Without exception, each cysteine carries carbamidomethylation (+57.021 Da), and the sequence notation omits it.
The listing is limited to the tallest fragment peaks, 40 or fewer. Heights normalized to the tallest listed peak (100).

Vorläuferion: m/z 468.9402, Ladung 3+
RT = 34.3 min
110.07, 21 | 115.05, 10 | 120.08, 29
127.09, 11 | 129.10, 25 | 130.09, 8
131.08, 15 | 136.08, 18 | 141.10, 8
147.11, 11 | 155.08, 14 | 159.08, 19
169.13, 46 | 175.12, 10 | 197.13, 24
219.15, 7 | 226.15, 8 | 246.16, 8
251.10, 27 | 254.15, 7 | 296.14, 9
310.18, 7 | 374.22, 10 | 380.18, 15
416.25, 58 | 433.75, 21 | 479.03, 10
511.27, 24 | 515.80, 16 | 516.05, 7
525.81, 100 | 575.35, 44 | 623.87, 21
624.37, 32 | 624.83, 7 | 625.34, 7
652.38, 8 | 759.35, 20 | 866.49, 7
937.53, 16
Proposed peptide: TGPVLAK(+114.04)LHQAR
Estimated confidence: almost certain
Lower-ranked matches: n/a
Modified residues: a diglycine remnant of ubiquitin on K7
Elemental formula: C61H105N21O17
Precursor neutral mass: 1403.799 Da
Residues whose order the peaks leave open: none
Marked peaks:
110.07 → H immonium
127.09 → int(GP-CO)
131.08 → a2
155.08 → int(GP)
159.08 → b2
169.13 → int(PV-CO)
175.12 → y1
197.13 → int(PV)
246.16 → y2
254.15 → int(GPV)
374.22 → y3
416.25 → y10 3+
433.75 → y6 2+
511.27 → y4
525.81 → y8 2+
575.35 → y9 2+
623.87 → y10 2+
624.37 → y5
652.38 → y11 2+
866.49 → y6
937.53 → y7

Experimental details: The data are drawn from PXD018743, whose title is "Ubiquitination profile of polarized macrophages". The sample analysed here came from Mus musculus. Urea lysis, DTT reduction, iodoacetamide alkylation, trypsin digestion, C18 desalting, K-ε-GG antibody enrichment (PTMScan); nanoLC on 30 cm C18 column, Q Exactive Plus data-dependent top 10, positive mode. Digestion: trypsin. Fragment ions were generated by HCD.